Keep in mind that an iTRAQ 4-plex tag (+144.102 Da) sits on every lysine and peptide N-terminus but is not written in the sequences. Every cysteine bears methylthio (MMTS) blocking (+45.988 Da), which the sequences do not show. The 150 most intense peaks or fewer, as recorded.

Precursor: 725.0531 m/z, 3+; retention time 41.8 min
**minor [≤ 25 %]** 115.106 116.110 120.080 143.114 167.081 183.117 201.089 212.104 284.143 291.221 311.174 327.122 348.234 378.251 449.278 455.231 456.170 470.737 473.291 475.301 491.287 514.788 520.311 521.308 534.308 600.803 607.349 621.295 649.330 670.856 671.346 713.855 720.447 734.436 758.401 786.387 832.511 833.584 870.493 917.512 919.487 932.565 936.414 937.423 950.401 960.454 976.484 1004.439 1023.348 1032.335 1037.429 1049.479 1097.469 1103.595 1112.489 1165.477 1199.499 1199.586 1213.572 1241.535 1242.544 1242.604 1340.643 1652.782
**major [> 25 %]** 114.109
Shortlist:
#1 FLEDHPGGDEVLLSATGK, 0.99
Mods: only the fixed ones; Chemical formula: C91[13C]6H153N23[15N]2O31; Calculated mass: 2172.1306 Da; Precursor error: +3.1 ppm; Explained intensity: 63%; Bonds covered: 12 of 17; Precursor neutral mass: 2172.137 Da; Stretches of unproven order: F1-E3, P6-G7, G8-D9, G17-K18
Fragment ions: 114.109 [reporter ion], 115.106 [reporter ion], 116.110 [reporter ion], 120.080 [imm F], 212.104 [int. PGG], 348.234 [y2], 449.278 [y3], 456.170 [int. PGGDE], 470.737 [b7^2], 520.311 [y4], 534.308 [b3], 607.349 [y5], 649.330 [b4], 720.447 [y6], 786.387 [b5], 1112.489 [b9], 1241.535 [b10], 1242.544 [b10 isotope], 1340.643 [b11]

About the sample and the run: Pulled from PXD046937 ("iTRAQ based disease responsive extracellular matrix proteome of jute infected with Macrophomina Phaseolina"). Taxon: Corchorus olitorius. Experimental condition: run type: fraction series; material: seedling extracellular matrix; extract: CaCl2-extracted cell wall proteins; itraq mix: uninfected control (114), Macrophomina phaseolina infected 24 h (115), 48 h (116), 96 h (117); fraction: SCX fraction 3. Digestion protease: trypsin. The instrument was TripleTOF 6600.